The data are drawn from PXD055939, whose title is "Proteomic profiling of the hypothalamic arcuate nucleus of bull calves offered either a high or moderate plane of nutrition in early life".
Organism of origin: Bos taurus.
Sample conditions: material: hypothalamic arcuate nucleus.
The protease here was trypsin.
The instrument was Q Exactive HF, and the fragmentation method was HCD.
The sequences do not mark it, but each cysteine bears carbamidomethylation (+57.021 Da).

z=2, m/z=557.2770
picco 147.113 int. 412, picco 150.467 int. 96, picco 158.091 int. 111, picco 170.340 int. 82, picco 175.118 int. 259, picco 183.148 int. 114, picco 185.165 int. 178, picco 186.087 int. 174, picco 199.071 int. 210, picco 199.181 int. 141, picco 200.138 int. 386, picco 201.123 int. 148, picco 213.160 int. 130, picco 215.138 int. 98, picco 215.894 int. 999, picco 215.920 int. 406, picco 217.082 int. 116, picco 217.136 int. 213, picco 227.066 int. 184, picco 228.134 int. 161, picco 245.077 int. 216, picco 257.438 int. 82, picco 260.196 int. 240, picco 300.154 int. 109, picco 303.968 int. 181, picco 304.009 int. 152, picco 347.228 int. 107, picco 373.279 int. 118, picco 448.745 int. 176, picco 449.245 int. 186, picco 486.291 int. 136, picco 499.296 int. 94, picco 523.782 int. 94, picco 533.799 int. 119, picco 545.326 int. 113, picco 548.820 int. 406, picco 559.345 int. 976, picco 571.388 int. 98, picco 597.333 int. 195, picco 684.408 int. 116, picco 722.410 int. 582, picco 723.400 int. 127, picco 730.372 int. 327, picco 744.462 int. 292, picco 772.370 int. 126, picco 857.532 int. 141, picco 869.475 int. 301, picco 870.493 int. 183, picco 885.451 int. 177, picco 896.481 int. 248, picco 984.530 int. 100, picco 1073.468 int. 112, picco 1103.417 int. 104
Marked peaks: y1 +K = 147.11; y2 +L = 260.20; y3 +I = 373.28; y5 +GE = 559.35; y6 +Y = 722.41; y7 +F = 869.48; b2 +ED = 245.08; b2-18 = 227.07; a2 = 217.08; int GEI = 300.15
Sequence: EDFYGEILK 0.99
PTMs: none | Molecular formula: C52H76N10O17 | Theoretical neutral mass: 1112.5390 Da | Precursor error: +0.4 ppm | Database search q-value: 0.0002